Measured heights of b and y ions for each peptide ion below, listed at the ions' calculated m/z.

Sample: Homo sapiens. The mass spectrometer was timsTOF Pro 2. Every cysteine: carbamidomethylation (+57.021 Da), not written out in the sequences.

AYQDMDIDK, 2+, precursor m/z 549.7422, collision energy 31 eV
235.108[26.66] [b2]
262.140[39.99] [y2]
363.166[25.20] [b3]
375.224[34.08] [y3]
490.251[51.12] [y4]
609.234[31.10] [b5]
621.291[62.94] [y5]
724.261[19.26] [b6]
736.318[100.00] [y6]
864.377[71.88] [y7]
1027.440[20.00] [y8]

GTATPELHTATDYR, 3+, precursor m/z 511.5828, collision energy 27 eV
313.151[47.17] [y5 2+]
338.182[42.46] [y2]
432.204[100.00] [y7 2+]
553.267[52.83] [y9 2+]
554.257[52.83] [y4]
601.794[58.50] [y10 2+]
625.294[24.52] [y5]
652.318[33.96] [y11 2+]
687.836[42.46] [y12 2+]
726.342[10.38] [y6]

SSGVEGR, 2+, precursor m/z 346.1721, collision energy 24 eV
232.093[46.39] [b3]
232.140[56.54] [y2]
361.183[95.65] [y3]
460.251[50.73] [y4]
517.273[100.00] [y5]
604.305[50.73] [y6]

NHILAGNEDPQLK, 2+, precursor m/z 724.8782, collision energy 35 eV
252.109[48.00] [b2]
260.197[43.99] [y2]
365.193[100.00] [b3]
388.255[19.20] [y3]
478.277[42.41] [b4]
485.308[68.80] [y4]
549.314[60.01] [b5]
600.335[28.00] [y5]
606.336[36.01] [b6]
720.379[20.00] [b7]
729.378[23.21] [y6]
843.421[18.40] [y7]
849.421[17.60] [b8]
900.442[39.21] [y8]
964.448[20.00] [b9]
971.479[37.60] [y9]
1084.563[20.80] [y10]
1189.560[16.00] [b11]

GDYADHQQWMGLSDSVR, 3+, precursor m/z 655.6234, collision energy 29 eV
336.119[4.51] [b3]
338.685[34.42] [y6 2+]
361.219[43.04] [y3]
407.156[11.88] [b4]
432.716[19.68] [y8 2+]
458.183[20.90] [b8 2+]
476.246[25.83] [y4]
522.183[4.10] [b5]
551.223[24.58] [b9 2+]
563.278[75.00] [y5]
616.743[18.44] [b10 2+]
645.254[23.36] [b11 2+]
659.242[10.25] [b6]
676.362[19.26] [y6]
701.796[11.47] [b12 2+]
722.344[14.34] [y12 2+]
733.384[100.00] [y7]
745.312[19.68] [b13 2+]
779.857[15.58] [y13 2+]
787.301[21.72] [b7]
815.376[34.84] [y14 2+]
864.424[35.25] [y8]
896.907[17.21] [y15 2+]
915.359[23.36] [b8]
1050.504[9.01] [y9]
1101.438[22.55] [b9]
1289.500[8.61] [b11]

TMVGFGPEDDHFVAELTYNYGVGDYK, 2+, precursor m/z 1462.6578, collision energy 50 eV
389.185[100.00] [b4]
482.225[96.09] [y4]
581.293[80.37] [y5]
638.314[56.88] [y6]
801.378[21.57] [y7]
915.421[50.98] [y8]

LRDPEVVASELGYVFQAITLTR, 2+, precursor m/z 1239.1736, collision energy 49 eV
385.219[97.95] [b3]
490.298[97.95] [y4]
611.315[100.00] [b5]
1048.615[83.69] [y9]
1096.563[46.95] [b10]

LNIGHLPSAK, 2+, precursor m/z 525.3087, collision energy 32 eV
402.235[100.00] [y4]
515.319[52.73] [y5]
535.299[41.82] [b5]
648.383[36.35] [b6]
709.399[38.18] [y7]
745.436[23.63] [b7]
822.483[20.91] [y8]
936.526[50.00] [y9]

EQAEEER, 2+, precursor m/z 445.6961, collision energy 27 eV
304.162[14.28] [y2]
433.204[69.04] [y3]
562.247[30.96] [y4]
633.284[100.00] [y5]
761.342[59.52] [y6]

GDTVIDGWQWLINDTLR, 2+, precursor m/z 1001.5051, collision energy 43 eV
373.172[100.00] [b4]
486.256[62.79] [b5]
504.278[65.14] [y4]
601.283[27.91] [b6]
844.384[90.67] [b8]
844.489[53.47] [y7]
972.442[34.89] [b9]
1030.568[60.45] [y8]
1271.605[76.76] [b11]